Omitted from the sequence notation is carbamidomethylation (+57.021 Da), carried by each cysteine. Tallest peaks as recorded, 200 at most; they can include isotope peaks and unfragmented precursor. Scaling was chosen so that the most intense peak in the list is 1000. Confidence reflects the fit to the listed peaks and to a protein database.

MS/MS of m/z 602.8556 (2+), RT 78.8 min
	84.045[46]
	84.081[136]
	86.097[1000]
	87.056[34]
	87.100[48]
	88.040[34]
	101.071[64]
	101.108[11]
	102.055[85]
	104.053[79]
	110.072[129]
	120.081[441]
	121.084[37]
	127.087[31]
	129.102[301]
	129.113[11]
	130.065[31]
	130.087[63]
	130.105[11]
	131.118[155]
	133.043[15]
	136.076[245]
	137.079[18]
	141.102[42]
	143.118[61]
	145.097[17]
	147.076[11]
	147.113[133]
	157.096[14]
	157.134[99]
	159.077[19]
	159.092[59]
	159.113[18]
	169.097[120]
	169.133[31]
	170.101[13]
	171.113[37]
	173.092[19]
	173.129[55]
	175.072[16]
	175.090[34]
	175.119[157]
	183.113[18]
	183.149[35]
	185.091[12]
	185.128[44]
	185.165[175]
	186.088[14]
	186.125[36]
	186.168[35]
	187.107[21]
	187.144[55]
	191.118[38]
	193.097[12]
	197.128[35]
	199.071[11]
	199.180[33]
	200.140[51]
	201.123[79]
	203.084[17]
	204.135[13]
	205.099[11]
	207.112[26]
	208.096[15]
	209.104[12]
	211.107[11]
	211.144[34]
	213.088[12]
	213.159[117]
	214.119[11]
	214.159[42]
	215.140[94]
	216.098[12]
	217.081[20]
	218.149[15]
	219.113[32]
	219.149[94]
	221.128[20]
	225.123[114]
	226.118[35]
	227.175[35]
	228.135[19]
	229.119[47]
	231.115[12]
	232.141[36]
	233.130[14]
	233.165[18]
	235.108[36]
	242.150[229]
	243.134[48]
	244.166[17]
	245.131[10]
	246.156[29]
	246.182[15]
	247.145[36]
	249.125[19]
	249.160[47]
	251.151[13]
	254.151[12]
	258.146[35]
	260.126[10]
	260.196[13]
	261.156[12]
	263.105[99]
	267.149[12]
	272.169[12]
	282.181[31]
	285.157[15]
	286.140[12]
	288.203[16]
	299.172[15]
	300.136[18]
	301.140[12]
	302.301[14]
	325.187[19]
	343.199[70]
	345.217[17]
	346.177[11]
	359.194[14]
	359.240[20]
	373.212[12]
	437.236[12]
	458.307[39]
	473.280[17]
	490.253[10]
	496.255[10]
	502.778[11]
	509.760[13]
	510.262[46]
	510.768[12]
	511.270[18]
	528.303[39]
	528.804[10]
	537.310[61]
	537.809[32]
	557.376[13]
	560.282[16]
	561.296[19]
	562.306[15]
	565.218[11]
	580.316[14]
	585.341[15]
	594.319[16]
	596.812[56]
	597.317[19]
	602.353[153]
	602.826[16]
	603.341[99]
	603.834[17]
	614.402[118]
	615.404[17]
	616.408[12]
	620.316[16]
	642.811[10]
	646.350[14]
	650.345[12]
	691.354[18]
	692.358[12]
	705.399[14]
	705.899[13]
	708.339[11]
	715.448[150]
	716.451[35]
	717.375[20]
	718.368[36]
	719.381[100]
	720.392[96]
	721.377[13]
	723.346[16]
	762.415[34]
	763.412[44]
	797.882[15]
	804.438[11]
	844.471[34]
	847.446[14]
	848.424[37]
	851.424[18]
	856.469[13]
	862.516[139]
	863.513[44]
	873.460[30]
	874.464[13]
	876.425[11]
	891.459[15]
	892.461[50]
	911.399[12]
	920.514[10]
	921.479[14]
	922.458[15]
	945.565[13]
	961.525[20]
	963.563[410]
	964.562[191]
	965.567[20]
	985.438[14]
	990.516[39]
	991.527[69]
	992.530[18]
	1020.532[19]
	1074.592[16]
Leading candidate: IQTFTGVVIAR, 99%
Modified residues: none | Precursor error: -0.8 ppm | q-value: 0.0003 | Neutral mass: 1203.697 Da | Residues the ladder does not order: I1-Q2
Interpreted peaks: y1 at 175.12; y2 at 246.16; y3 at 359.24; y4 at 458.31; y5 at 557.38; y6 at 614.40; y7 at 715.45; y8 at 862.52; y9 at 963.56; b2 at 242.15; b3 at 343.20; y9-H2O at 945.57; y9-H2O++ at 473.28; y10-NH3 at 1074.59; y10-H2O++ at 537.31; b2-NH3 at 225.12; b3-H2O at 325.19; int(TGV) at 258.15; immonium Q-NH3 at 84.05; immonium L/I at 86.10; immonium Q at 101.07; immonium F at 120.08; immonium R at 129.11; immonium L/I 13C at 87.10; immonium F 13C at 121.08; y10-H2O++ 13C at 537.81; y6 13C at 615.40; y6 13C2 at 616.41; y7 13C at 716.45; y8 13C at 863.51; y9 13C at 964.56; y9 13C2 at 965.57

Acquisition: Peptides were generated by digestion with trypsin.